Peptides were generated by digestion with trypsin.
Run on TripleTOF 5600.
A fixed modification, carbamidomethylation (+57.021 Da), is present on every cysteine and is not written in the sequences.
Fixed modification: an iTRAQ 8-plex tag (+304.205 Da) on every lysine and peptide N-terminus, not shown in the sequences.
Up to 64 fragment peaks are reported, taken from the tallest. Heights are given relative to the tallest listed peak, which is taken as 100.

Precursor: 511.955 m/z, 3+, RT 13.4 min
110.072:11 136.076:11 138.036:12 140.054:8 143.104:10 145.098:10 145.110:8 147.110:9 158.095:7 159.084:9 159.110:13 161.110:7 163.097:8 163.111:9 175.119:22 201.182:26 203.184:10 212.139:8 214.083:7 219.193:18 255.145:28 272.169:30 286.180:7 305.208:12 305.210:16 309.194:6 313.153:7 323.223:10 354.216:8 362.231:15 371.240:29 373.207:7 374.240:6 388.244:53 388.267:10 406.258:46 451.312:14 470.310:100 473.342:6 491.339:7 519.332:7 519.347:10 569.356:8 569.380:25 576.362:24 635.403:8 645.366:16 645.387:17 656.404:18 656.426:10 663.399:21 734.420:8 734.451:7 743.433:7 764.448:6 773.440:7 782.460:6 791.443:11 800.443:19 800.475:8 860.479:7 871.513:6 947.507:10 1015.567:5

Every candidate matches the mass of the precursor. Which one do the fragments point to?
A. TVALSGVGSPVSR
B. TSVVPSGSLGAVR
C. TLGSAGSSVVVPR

Result: C, TLGSAGSSVVVPR. Counting the matched b and y ions gives 3 for A, 2 for B and 15 for C.

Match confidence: near certain
Annotated peaks:
y1-NH3	158.10
y1	175.12
y2-NH3	255.15
y2	272.17
y3-NH3	354.22
y3	371.24
SSVV internal	373.21
b1	406.26
y4	470.31
b2	519.35
y5	569.38
b3	576.36
a4	635.40
b4-H2O	645.39
y6	656.40
b4	663.40
y7	743.43
b6-H2O	773.44
y8-H2O	782.46
b6	791.44
y8	800.48
b7-H2O	860.48
y9	871.51
b8-H2O	947.51
y11	1015.57